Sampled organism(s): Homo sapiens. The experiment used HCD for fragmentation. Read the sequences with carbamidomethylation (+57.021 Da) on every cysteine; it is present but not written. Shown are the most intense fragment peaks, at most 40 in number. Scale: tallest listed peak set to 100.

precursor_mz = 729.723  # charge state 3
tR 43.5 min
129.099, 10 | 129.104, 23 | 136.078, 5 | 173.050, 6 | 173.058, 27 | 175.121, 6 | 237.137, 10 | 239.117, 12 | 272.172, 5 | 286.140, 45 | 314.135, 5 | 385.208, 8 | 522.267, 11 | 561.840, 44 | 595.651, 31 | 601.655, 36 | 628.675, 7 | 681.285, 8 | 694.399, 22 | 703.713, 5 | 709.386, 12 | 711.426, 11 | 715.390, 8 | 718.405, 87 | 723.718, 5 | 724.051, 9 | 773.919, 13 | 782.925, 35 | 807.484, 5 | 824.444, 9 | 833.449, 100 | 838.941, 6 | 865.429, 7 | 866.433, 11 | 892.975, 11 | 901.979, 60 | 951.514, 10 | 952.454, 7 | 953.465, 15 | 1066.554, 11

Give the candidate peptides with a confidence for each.
1. (+43.01)-ELVHTEPTDVAQLPSRVPR, confident

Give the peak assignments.
833.45: y15(2+)
718.41: y13(2+)
901.98: y16(2+)
286.14: b2
561.84: y10(2+)
601.66: y16(3+)
782.93: y14(2+)
173.06: b1
694.40: y6-NH3
773.92: y14-H2O(2+)
892.98: y16-H2O(2+)
711.43: y6
522.27: b4
951.51: y17(2+)
824.44: y15-H2O(2+)
724.05: precursor-NH3(3+)
385.21: b3
175.12: y1
272.17: y2
723.72: precursor-H2O(3+)
807.48: y7-NH3
314.14: internal PTD